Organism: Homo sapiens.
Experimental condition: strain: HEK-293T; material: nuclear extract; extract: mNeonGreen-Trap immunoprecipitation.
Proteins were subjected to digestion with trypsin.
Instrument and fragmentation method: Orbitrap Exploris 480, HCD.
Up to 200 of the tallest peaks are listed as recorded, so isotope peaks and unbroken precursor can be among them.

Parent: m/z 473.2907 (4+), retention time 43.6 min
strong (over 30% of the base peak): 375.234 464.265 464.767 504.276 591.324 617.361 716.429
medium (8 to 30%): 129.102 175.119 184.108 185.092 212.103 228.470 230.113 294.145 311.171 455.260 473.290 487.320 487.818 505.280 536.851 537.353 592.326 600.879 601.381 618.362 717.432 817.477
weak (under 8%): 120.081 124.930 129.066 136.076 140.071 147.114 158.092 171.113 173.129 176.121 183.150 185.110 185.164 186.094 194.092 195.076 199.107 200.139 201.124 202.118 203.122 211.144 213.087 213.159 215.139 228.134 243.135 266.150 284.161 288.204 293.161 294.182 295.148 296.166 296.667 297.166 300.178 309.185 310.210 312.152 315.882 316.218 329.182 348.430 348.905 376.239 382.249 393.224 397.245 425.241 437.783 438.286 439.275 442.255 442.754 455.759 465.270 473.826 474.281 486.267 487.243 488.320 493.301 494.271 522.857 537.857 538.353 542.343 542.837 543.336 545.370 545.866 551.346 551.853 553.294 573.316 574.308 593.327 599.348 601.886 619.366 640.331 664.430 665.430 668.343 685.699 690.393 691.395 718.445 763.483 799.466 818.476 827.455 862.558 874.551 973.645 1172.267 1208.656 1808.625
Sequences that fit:
1) RGPKPKPLVVQVPTFAR (very strong)
PTMs: none
Elemental formula: C88H148N26O20
Calculated mass: 1889.1363 Da
Mass error: -1.4 ppm
Explained intensity: 23%
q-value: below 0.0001
Source protein: E3 SUMO-protein ligase CBX4 (CBX4, O00257)
Location: 72-88
Measured neutral mass: 1889.134 Da
Residues the ladder does not order: R1-K4, P5-K6, P7-L8, F15-A16
Interpreted peaks: 591.324 -> y5, 175.119 -> y1, 487.320 -> b9 2+, 536.851 -> b10 2+, 473.290 -> prec 4+, 487.818 -> b9 2+ 13C, 592.326 -> y5 13C, 537.353 -> b10 2+ 13C, 600.879 -> b11 2+, 601.381 -> b11 2+ 13C, 120.081 -> imm(F), 296.166 -> y5 2+, 494.271 -> y4, 690.393 -> y6, 437.783 -> b8 2+, 296.667 -> y5 2+ 13C, 488.320 -> b9 2+ 13C2, 593.327 -> y5 13C2, 393.224 -> y3, 537.857 -> b10 2+ 13C2, 439.275 -> b4, 573.316 -> y5-H2O, 601.886 -> b11 2+ 13C2, 664.430 -> b6, 438.286 -> b8 2+ 13C, 158.092 -> y1-NH3, 874.551 -> b8, 665.430 -> b6 13C, 691.395 -> y6 13C, 297.166 -> y5 2+ 13C2, 176.121 -> y1 13C
Probably co-isolated: QTVLESIR/2 at m/z 473.27, with 230.113 -> b2, 288.204 -> y2, 329.182 -> b3, 375.234 -> y3, 504.276 -> y4, 617.361 -> y5, 716.429 -> y6, 817.477 -> y7